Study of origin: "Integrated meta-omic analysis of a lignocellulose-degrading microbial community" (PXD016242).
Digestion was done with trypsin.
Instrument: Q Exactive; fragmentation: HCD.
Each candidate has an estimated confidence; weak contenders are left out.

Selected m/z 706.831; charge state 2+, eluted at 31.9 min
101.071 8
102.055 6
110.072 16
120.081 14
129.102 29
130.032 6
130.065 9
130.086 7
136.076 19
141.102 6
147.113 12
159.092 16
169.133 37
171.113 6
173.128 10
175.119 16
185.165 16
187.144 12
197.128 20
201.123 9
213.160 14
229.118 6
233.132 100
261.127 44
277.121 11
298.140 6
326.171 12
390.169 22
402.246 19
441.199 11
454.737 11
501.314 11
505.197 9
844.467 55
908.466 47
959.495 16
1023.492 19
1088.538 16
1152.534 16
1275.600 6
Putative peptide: M(+15.99)LEDPYM(+15.99)VGGLR, probability 0.99
PTMs: oxidation on M1 and oxidation on M7
Formula: C60H97N15O20S2
Matched intensity: 66%
Bond coverage: 6 of 11
Taxon: Acetivibrio thermocellus
Explained peaks:
m/z 102.06: imm E
m/z 136.08: imm Y
m/z 171.11: GL internal
m/z 175.12: y1
m/z 197.13: b2-CH4SO
m/z 233.13: a2
m/z 261.13: b2
m/z 326.17: b3-CH4SO
m/z 390.17: b3
m/z 402.25: y4
m/z 441.20: b4-CH4SO
m/z 454.74: y8++
m/z 501.31: y5
m/z 505.20: b4
m/z 844.47: y8-CH4SO
m/z 908.47: y8
m/z 959.50: y9-CH4SO
m/z 1023.49: y9
m/z 1088.54: y10-CH4SO
m/z 1152.53: y10